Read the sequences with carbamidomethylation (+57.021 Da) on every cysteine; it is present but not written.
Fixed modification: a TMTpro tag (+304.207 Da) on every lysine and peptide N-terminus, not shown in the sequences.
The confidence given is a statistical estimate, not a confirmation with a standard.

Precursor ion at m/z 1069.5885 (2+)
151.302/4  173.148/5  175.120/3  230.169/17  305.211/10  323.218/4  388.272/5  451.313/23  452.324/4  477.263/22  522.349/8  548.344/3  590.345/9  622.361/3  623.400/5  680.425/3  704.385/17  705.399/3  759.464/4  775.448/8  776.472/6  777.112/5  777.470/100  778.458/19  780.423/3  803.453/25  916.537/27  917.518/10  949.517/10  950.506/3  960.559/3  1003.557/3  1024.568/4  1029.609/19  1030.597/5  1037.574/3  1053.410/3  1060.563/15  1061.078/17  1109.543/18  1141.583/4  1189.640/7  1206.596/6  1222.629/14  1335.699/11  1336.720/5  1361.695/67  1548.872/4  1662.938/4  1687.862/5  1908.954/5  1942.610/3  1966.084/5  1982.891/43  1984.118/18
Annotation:
451.313 y1+
522.349 y2+
623.400 y3+
680.425 y4+
777.470 y5+
949.517 y7+
1109.543 y8+
1222.629 y9+
1335.699 y10+
477.263 b2+
590.345 b3+
704.385 b4+
803.453 b5+
916.537 b6+
1029.609 b7+
1189.640 b8+
1361.695 b10+
1687.862 b14+
759.464 y5-H2O+
1060.563 precursor-H2O++
1061.078 precursor-NH3++
305.211 intact tag
Rank 1: GDINVLLCGDPGTAK (near certain)
Modifications: only the fixed ones | Error: -3.5 ppm | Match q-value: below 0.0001 | Neutral mass: 2137.162 Da | Residues whose order the peaks leave open: G1-D2, G9-D10

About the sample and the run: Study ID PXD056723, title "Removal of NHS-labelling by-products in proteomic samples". The study's record names Homo sapiens and Bos taurus. Conditions of this sample: strain: Expi293; material: cell line tryptic peptides; treatment: Tris quench. The peptides come from proteins digested with trypsin. How were the spectra acquired? On Orbitrap Ascend, using HCD.